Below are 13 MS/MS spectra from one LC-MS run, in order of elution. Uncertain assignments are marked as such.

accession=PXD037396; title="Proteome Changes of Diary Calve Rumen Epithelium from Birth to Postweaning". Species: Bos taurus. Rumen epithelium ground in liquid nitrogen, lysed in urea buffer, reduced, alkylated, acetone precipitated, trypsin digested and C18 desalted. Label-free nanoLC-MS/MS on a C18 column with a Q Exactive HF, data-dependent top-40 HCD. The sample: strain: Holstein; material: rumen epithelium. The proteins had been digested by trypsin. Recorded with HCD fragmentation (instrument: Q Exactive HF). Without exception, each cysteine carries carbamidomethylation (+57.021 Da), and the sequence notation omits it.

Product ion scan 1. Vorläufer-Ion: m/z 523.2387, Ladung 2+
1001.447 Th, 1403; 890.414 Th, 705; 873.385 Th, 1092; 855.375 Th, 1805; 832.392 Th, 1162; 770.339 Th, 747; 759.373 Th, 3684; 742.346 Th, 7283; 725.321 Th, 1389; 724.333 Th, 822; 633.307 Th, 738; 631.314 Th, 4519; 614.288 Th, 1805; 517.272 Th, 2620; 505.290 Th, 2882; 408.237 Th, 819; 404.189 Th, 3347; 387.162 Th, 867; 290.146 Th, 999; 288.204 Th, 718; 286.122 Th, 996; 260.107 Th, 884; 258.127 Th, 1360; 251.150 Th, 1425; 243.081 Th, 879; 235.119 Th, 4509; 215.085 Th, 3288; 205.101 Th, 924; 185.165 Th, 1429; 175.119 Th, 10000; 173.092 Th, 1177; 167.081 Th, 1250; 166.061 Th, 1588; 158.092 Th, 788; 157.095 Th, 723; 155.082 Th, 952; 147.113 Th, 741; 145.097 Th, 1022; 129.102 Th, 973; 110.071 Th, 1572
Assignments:
145.097 → a2
155.082 → b2-18
158.092 → y1-17
173.092 → b2
175.119 → y1
215.085 → internal-MQ[Ammonia-loss]-28
243.081 → internal-MQ[Ammonia-loss]
286.122 → b3-18
290.146 → y2
387.162 → y3-17
404.189 → y3
517.272 → y4
614.288 → y5-17
631.314 → y5
724.333 → y6-18
725.321 → y6-17
742.346 → y6
855.375 → y7-18
873.385 → y7
Candidate: ATMQ[Ammonia-loss]NLNDR (likely, 70%) / ATMQN[Ammonia-loss]LNDR (unlikely, 5%) / another sequence or form (unlikely, 25%)
Positional isomers that this scan does not fully resolve.

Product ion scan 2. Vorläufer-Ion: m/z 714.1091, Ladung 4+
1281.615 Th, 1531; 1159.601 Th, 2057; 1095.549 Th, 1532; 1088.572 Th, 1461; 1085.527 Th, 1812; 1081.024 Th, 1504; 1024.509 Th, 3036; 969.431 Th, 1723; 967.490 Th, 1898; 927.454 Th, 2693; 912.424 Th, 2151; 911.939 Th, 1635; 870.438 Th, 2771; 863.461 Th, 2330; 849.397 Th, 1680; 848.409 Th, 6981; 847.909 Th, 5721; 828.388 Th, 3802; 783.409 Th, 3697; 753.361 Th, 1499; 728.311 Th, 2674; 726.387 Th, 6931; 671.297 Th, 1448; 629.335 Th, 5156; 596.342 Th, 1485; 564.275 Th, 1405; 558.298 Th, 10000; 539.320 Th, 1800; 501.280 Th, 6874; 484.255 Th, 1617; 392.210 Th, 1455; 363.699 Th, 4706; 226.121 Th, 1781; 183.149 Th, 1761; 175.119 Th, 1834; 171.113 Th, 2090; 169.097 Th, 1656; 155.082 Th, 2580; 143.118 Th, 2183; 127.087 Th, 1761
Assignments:
127.087 → internal-GP-28
143.118 → a2
155.082 → internal-GP
169.097 → internal-PA
171.113 → b2
175.119 → y1
363.699 → y8^2+
392.210 → y9^2+
484.255 → y11^2+
501.280 → y5
539.320 → b6
558.298 → y6
596.342 → b7
629.335 → y7
726.387 → y8
753.361 → y26^3+
783.409 → y9
847.909 → y19^2+
848.409 → y19^2+ isotope
863.461 → b10
870.438 → y10
911.939 → y21^2+
967.490 → y11
1024.509 → y12
1081.024 → y25^2+
1088.572 → b13
1095.549 → y13
1159.601 → b14
1281.615 → y15
Candidate: GLTGPIGPP[Oxidation]GPAGAP[Oxidation]GDKGEAGPSGPAGPTGAR (likely, 70%) / another sequence or form (unlikely, 30%)

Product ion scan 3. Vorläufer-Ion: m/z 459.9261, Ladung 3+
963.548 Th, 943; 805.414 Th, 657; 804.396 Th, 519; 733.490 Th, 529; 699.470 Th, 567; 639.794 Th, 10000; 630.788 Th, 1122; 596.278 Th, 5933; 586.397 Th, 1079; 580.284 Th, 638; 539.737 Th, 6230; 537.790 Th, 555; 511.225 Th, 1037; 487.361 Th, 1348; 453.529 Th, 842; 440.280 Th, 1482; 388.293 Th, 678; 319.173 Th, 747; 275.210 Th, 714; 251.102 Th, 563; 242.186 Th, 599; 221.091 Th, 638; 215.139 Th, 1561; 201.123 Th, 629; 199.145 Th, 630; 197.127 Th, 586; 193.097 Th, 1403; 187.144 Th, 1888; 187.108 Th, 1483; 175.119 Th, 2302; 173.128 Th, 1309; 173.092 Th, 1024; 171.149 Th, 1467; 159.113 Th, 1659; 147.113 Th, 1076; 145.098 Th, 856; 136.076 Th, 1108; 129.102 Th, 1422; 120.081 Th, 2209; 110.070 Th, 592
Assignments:
120.081 → imm. F
129.102 → y1-18
145.098 → a2
147.113 → y1
173.092 → b2
275.210 → y2
388.293 → y3
487.361 → y4
537.790 → y9-18^2+
733.490 → y6
963.548 → y8
Candidate: ATLEN[Deamidated]DFVVLKK (probable, 90%)
Error: +1.0 ppm
Bonds covered: 7 of 11
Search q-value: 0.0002

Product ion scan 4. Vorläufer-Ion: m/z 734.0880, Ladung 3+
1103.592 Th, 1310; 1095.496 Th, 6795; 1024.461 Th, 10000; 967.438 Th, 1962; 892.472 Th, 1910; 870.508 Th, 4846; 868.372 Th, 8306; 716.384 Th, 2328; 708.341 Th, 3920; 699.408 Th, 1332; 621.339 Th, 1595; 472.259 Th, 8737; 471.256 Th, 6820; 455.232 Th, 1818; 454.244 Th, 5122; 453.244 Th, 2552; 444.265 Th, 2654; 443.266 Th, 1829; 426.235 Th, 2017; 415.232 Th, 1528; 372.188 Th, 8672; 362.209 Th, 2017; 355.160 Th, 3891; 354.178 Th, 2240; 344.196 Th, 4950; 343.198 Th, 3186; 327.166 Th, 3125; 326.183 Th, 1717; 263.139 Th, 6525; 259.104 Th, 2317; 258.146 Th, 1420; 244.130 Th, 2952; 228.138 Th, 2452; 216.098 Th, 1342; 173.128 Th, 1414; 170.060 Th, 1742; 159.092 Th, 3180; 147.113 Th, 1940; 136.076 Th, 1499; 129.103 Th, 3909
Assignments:
129.103 → y1-18
147.113 → y1
258.146 → y2-18
426.235 → b9-18^2+
892.472 → y8
Candidate: GGSDTLIKPVLVKPEGVLVEK, carrying a sodium ion in place of a proton (+21.982 Da) at an undetermined site (possible, 40%) / another sequence or form (possible, 60%)

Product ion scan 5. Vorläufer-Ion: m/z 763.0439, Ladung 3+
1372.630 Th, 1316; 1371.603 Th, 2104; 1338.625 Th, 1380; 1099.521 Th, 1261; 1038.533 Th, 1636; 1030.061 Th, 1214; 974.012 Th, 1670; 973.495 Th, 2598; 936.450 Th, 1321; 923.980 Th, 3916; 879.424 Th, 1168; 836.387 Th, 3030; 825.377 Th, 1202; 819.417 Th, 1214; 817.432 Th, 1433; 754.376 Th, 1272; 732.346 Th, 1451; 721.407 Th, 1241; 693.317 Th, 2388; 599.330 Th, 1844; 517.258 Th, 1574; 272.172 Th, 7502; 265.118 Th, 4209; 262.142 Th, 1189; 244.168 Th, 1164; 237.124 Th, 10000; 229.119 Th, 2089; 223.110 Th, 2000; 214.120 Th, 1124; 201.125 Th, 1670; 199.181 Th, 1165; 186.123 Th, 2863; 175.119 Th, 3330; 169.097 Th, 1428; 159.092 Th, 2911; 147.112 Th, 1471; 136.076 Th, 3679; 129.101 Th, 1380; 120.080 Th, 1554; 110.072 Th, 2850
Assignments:
110.072 → imm. H
129.101 → y1-18
136.076 → imm. Y
147.112 → y1
237.124 → a2
262.142 → y2
265.118 → b2
693.317 → y6
879.424 → y8
936.450 → y9
1099.521 → y10
1371.603 → y14
Candidate: TYVSLTHIGSGAYGSVCSAIDK as its M+1 isotope (probable, 90%)
Bonds covered: 8 of 21
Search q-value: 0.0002

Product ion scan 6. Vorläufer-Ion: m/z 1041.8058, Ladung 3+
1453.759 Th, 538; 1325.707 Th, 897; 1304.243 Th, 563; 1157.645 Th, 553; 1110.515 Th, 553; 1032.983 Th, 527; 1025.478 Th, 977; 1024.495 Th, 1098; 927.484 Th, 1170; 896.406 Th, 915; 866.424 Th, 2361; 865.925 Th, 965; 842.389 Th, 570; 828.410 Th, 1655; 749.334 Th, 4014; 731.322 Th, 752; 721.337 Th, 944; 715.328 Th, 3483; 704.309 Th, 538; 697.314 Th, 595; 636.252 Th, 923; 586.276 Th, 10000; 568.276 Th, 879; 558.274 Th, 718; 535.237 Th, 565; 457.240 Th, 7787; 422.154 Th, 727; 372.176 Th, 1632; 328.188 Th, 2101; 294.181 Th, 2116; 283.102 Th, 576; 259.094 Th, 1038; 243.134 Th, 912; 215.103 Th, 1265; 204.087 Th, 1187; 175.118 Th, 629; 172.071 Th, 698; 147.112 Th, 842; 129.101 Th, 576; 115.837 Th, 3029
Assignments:
175.118 → y1
715.328 → b6-18
1110.515 → b9
Candidate: KTQPYDVYDQVEFDVPIGSRGDCYDR as its M+1 isotope (possible, 40%) / KTQPYDVYDQ[Deamidated]VEFDVPIGSRGDCYDR (unlikely, 15%) / another sequence or form (possible, 45%)
A deamidated peptide is hard to tell from a heavier isotope of the unmodified one.

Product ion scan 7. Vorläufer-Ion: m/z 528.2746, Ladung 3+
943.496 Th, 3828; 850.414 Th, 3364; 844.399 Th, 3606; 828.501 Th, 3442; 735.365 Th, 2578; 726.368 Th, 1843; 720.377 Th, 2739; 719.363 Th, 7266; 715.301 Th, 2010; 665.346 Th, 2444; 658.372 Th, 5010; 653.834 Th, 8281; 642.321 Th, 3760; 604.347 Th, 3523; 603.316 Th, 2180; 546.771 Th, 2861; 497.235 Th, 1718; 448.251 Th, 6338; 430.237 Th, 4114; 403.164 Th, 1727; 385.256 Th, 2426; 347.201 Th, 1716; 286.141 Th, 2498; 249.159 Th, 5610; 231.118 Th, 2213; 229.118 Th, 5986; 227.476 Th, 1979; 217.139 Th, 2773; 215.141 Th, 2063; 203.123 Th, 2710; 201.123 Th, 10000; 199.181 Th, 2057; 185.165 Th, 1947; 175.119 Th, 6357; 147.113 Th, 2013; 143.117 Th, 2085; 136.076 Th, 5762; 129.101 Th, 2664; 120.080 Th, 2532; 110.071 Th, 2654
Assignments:
136.076 → imm. Y
175.119 → y1
249.159 → a2
430.237 → y4
497.235 → y9^2+
546.771 → y10^2+
603.316 → y11^2+
642.321 → y6
653.834 → y12^2+
726.368 → y13-18^2+
735.365 → y13^2+
Candidate: LYTLVLTDPDAPSR with a sodium ion in place of a proton (+21.982 Da) (unlocalised) (probable, 90%)

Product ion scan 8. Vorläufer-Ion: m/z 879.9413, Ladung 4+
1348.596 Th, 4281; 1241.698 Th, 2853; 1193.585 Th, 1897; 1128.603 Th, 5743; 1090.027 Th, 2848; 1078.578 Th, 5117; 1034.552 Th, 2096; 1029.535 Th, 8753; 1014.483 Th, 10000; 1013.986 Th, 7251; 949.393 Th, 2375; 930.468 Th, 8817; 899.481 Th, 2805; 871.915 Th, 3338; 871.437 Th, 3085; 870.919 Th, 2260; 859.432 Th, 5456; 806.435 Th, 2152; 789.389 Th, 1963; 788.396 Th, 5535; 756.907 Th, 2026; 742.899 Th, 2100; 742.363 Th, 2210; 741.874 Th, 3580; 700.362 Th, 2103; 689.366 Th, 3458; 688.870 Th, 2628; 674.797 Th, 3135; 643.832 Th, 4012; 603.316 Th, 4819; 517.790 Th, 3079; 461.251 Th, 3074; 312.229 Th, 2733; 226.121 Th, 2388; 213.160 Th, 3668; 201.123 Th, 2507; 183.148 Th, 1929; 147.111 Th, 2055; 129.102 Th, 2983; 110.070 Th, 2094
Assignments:
110.070 → imm. H
129.102 → y1-18
147.111 → y1
461.251 → b9^2+
517.790 → b10^2+
689.366 → b13^2+
1013.986 → y17^2+
1014.483 → y17^2+ isotope
1078.578 → y9
1193.585 → y10
Candidate: KPGYHAPVALLN[Deamidated]DIPQSTEQYDPFAEHRPPK (unlikely, 30%) / KPGYHAPVALLNDIPQSTEQYDPFAEHRPPK as its M+1 isotope (unlikely, 15%) / KPGYHAPVALLNDIPQ[Deamidated]STEQYDPFAEHRPPK (unlikely, 5%) / KPGYHAPVALLNDIPQSTEQ[Deamidated]YDPFAEHRPPK (unlikely, 5%) / another sequence or form (possible, 45%)

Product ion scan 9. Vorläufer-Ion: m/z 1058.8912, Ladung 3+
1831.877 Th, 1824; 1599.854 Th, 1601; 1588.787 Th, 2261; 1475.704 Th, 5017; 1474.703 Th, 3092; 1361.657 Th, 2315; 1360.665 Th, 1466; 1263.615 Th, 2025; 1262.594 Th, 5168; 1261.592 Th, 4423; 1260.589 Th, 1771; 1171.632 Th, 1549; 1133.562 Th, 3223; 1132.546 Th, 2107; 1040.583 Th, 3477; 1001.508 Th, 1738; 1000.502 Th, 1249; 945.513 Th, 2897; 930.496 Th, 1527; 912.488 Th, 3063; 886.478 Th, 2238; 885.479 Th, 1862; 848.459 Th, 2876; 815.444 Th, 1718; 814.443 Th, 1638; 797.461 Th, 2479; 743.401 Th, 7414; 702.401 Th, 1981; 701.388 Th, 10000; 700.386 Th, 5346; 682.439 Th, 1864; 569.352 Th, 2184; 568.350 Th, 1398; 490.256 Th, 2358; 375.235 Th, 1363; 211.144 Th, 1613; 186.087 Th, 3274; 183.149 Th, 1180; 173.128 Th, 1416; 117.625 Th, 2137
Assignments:
173.128 → a2
743.401 → y14-17^2+
1171.632 → y22^2+
1599.854 → y15
Candidate: SIFGEDALAN[Deamidated]VSIEKPIQQGPEAPVTGHIR (unlikely, 20%) / SIFGEDALANVSIEKPIQQGPEAPVTGHIR as its M+1 isotope (unlikely, 20%) / another sequence or form (possible, 60%)
A deamidated peptide is hard to tell from a heavier isotope of the unmodified one.

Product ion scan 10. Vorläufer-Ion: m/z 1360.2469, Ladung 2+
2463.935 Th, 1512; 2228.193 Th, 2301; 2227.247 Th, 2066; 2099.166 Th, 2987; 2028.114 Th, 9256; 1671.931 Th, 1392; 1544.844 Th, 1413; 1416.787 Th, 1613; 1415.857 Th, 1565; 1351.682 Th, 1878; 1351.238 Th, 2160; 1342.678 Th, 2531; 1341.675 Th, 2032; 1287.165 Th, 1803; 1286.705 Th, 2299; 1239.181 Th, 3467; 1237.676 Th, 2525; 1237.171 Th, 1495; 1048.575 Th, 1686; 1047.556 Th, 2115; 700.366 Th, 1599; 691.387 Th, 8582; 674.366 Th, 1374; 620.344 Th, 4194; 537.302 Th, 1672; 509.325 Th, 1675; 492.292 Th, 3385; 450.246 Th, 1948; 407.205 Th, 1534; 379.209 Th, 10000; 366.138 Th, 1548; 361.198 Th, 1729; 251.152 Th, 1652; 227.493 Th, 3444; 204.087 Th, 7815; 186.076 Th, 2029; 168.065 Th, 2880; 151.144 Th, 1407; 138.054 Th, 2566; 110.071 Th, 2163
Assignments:
110.071 → imm. H
251.152 → internal-HL
361.198 → b3-18
379.209 → b3
450.246 → internal-HLQA
492.292 → b4
537.302 → y5
620.344 → b5
674.366 → b6-17
691.387 → b6
700.366 → y6
1047.556 → y9
1237.171 → b21^2+
1237.676 → b21^2+ isotope
1239.181 → y21^2+
1286.705 → b22^2+
1351.238 → prec-17^2+
1416.787 → b12
1544.844 → y13
1671.931 → b14
2028.114 → y17
2099.166 → y18
Candidate: LQHLQAPLSWELVRPHIYGYAVK as its M+1 isotope (confident, 99%)
Bonds covered: 12 of 22
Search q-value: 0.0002

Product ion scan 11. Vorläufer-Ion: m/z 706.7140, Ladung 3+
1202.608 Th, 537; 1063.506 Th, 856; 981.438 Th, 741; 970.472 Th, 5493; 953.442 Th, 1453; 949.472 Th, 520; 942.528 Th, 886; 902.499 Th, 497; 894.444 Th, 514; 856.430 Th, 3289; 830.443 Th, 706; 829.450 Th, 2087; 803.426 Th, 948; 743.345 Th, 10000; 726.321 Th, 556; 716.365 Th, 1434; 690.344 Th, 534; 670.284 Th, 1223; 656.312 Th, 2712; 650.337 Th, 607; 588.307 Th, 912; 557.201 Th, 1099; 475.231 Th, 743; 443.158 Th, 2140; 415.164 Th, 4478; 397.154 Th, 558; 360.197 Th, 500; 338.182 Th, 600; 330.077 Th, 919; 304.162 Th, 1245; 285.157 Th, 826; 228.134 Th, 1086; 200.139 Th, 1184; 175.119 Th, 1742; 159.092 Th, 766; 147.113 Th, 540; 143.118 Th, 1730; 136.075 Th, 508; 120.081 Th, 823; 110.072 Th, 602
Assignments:
110.072 → imm. H
175.119 → y1
360.197 → y3
475.231 → y4
588.307 → y5
716.365 → y6
829.450 → y7
942.528 → y8
949.472 → b9
1063.506 → b10
Candidate: [Delta:H(2)C(2)]-IHTATVDNANLLLQIDNAR (likely, 80%) / another sequence or form (unlikely, 20%)

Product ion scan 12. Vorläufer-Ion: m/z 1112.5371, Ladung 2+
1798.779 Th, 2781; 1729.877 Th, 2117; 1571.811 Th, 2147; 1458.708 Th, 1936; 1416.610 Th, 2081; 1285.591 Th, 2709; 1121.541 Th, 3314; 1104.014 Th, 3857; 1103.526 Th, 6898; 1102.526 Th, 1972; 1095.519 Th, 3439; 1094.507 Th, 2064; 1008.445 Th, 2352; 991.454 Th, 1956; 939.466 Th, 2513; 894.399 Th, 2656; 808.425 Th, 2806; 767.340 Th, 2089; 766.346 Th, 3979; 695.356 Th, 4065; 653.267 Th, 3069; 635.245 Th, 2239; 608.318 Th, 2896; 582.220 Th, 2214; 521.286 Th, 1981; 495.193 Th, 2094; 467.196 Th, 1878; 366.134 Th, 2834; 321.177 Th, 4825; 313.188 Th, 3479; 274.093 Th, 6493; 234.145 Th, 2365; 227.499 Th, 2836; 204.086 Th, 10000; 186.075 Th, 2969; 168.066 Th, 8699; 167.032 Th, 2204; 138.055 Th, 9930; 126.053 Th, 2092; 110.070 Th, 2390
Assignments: no assignments
Candidate: no reliable match

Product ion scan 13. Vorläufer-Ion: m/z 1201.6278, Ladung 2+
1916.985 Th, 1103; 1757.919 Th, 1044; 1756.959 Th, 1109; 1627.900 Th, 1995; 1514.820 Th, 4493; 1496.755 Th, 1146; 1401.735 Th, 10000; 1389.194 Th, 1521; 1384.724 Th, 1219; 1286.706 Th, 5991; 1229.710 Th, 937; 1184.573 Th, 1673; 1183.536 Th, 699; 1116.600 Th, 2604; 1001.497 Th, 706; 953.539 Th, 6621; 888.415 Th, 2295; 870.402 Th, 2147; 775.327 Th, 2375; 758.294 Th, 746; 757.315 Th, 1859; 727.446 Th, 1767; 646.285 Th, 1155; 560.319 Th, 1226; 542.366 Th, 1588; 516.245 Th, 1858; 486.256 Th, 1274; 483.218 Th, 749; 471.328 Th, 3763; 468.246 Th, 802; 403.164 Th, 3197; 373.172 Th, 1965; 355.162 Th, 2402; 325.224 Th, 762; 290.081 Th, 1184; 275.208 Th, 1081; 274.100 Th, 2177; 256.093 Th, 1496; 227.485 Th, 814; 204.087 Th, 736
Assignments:
256.093 → b3-18
274.100 → b3
275.208 → y2
290.081 → internal-CE
325.224 → internal-PVK
355.162 → b4-18
373.172 → b4
403.164 → internal-LCE
468.246 → b5-18
471.328 → y4
483.218 → internal-PEGQA
486.256 → b5
516.245 → internal-LCEL
542.366 → y5
646.285 → b6
727.446 → y7
757.315 → b7-18
775.327 → b7
870.402 → b8-18
888.415 → b8
953.539 → y9
1001.497 → b9
1116.600 → y10
1286.706 → y12
1384.724 → y13-17
1401.735 → y13
1514.820 → y14
1627.900 → y15
1756.959 → y16
1916.985 → y17
Candidate: DGTVLCELIN[Deamidated]GLYPEGQAPVKK (probable, 90%)
Error: +8.8 ppm
Bonds covered: 14 of 21
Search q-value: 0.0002